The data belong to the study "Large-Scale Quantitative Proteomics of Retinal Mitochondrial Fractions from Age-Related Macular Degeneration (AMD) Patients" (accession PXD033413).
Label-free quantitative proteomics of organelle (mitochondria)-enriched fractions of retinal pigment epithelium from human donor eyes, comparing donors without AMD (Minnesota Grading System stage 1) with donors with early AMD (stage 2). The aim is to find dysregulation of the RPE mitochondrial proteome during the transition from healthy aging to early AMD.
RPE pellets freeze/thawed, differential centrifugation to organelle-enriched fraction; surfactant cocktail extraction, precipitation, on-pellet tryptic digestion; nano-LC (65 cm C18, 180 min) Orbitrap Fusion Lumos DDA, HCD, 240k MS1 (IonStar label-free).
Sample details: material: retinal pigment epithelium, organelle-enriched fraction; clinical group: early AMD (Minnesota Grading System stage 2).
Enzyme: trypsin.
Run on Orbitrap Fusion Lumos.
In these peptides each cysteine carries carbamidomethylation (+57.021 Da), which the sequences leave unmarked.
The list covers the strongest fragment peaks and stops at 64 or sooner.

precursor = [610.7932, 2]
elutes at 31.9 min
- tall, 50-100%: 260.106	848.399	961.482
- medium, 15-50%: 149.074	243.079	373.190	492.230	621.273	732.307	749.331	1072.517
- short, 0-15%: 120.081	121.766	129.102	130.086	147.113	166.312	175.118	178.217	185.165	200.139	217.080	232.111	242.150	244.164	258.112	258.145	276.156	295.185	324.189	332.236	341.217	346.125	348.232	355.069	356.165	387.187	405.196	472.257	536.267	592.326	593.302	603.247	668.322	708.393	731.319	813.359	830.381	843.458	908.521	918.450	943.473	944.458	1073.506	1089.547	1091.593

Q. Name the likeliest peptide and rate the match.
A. MQLVQESEEK
Confidence: firm, 99%
Could also be: none

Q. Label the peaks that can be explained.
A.
m/z 129.102: y1-H2O
m/z 130.086: y1-NH3
m/z 147.113: y1
m/z 217.080: int. ES
m/z 232.111: a2
m/z 242.150: int. QL
m/z 243.079: b2-NH3
m/z 258.145: y2-H2O
m/z 260.106: b2
m/z 276.156: y2
m/z 341.217: int. QLV
m/z 346.125: int. ESE
m/z 356.165: b3-NH3
m/z 373.190: b3
m/z 387.187: y3-H2O
m/z 405.196: y3
m/z 472.257: b4
m/z 492.230: y4
m/z 536.267: y9-H2O++
m/z 621.273: y5
m/z 731.319: y6-H2O
m/z 732.307: y6-NH3
m/z 749.331: y6
m/z 830.381: y7-H2O
m/z 848.399: y7
m/z 943.473: y8-H2O
m/z 944.458: y8-NH3
m/z 961.482: y8
m/z 1072.517: y9-NH3
m/z 1089.547: y9

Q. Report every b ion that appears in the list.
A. b2, b3 and b4.

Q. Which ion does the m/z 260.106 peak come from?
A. What appears at m/z 260.106 is b2, namely the first 2 residues (MQ), charge 1+.

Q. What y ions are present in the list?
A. y1, y2, y3, y4, y5, y6, y7, y8 and y9.

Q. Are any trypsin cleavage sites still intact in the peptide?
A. There are none.